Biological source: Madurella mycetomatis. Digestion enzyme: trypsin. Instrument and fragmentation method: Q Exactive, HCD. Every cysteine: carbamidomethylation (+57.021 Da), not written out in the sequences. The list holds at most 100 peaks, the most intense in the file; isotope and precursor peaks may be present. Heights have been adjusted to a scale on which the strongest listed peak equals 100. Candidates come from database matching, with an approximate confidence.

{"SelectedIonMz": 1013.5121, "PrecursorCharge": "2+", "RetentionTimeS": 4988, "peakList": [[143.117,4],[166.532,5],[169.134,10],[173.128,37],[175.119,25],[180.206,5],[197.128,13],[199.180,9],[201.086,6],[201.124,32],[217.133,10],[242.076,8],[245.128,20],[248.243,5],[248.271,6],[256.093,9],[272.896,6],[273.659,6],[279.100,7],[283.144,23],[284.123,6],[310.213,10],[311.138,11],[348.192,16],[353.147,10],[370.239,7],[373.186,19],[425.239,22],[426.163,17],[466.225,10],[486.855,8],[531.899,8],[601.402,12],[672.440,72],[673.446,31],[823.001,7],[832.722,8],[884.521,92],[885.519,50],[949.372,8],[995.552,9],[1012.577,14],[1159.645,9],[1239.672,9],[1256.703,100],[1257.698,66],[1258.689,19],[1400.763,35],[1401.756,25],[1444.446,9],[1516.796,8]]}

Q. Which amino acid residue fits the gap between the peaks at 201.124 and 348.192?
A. Gap: 147.068 | Match: phenylalanine (F) | Residue mass: 147.068

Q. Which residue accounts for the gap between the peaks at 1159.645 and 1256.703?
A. Measured gap 97.058 versus residue mass 97.053: a match to proline (P).

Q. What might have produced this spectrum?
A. SIFYDGSPFQPDASILIR - high

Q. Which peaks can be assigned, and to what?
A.
175.119 y1+
601.402 y5+
672.440 y6+
884.521 y8+
1159.645 y10+
1256.703 y11+
1400.763 y13+
201.124 b2+
348.192 b3+
995.552 y9-NH3+
1239.672 y11-NH3+
173.128 a2+
217.133 internal PF-CO
245.128 internal PF
283.144 internal FY-CO
284.123 internal PDA
311.138 internal FY
373.186 internal PFQ
426.163 internal FYD
673.446 y6+ iso1
885.519 y8+ iso1
1257.698 y11+ iso1
1401.756 y13+ iso1

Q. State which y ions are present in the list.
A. y1, y5, y6, y8, y10, y11 and y13.

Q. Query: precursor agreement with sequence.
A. Theoretical m/z = 1013.5176, thus error = -5.5 ppm.

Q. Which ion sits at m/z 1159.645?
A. It is y10+ at m/z 1159.645: the last 10 residues (FQPDASILIR), charge 1+.

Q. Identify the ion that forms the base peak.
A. The identity of the m/z 1256.703 peak is y11+: the last 11 residues (PFQPDASILIR), charge 1+.